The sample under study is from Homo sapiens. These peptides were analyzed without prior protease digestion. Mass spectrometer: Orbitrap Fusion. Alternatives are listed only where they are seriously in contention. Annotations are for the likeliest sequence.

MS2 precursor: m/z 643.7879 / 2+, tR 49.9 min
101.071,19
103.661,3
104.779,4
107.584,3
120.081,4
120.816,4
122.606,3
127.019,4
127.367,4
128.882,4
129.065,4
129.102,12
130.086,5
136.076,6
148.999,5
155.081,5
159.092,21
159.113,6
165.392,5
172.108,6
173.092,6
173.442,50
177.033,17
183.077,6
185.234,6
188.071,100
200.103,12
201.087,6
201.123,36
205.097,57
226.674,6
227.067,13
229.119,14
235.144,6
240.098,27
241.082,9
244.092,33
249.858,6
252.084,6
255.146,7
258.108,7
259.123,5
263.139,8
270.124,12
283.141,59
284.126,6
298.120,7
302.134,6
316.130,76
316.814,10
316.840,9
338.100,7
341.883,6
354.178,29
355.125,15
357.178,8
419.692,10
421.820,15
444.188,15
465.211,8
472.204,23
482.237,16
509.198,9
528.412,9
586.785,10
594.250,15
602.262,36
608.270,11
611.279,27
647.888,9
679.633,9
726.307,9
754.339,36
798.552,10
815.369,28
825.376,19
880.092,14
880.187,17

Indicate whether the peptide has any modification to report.
No modification to report.

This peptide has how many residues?
Residue count: 11.

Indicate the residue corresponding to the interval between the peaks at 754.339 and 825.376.
The residue matching the gap of 71.037 is alanine (A), residue mass 71.037.

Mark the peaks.
101.07 -> Imm-Q; 159.09 -> Imm-W; 201.12 -> a(2); 205.10 -> y(1); 229.12 -> b(2); 283.14 -> internal PGQ; 316.13 -> y(2)-H2O; 354.18 -> internal PGQA; 357.18 -> b(3); 444.19 -> y(3)-H2O; 472.20 -> b(4); 482.24 -> internal PGQAQ; 608.27 -> b(6)-H2O; 611.28 -> internal PGQAQE; 754.34 -> b(7); 815.37 -> y(7); 825.38 -> b(8)

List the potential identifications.
VEQDPGQAQEW
Chance of being right: 99%
Runners-up: none